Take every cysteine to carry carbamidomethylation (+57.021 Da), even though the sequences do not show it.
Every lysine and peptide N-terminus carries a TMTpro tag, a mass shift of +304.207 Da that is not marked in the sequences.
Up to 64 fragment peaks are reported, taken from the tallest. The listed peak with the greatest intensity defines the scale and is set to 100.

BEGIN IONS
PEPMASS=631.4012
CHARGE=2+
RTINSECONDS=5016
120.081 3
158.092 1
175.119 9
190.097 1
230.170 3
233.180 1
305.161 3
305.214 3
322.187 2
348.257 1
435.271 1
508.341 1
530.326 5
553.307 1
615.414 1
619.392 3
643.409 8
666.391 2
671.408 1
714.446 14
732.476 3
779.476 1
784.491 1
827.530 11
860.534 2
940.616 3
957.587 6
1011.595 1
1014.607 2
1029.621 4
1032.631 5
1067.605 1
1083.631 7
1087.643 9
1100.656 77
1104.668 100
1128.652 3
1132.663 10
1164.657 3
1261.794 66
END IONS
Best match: PQLALIFR
Confidence: 0.99
Mods: only the fixed ones
Cleavages seen: 7 of 7
From protein: Guanine deaminase (Gda, F7E134)
Location: 105-112
Species: Rattus norvegicus
Observed mass: 1260.788 Da
Residues whose order the peaks leave open: none
Matched peaks: 120.081 is imm(F), 158.092 is y1-NH3, 175.119 is y1, 305.161 is y2-NH3, 305.214 is intact tag, 322.187 is y2, 435.271 is y3, 530.326 is b2, 615.414 is a3, 619.392 is y5, 643.409 is b3, 714.446 is b4, 732.476 is y6, 827.530 is b5, 860.534 is y7, 940.616 is b6, 1261.794 is precursor

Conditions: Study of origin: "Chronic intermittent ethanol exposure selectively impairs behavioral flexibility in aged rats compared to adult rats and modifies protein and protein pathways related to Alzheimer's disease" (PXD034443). Sample from Rattus norvegicus. Conditions of this sample: material: hippocampus; time: aged (70 weeks old at start); tmt mix: ethanol gavage and water gavage rats; fraction: 24. Digestion protease: trypsin. Data acquired on Q Exactive HF.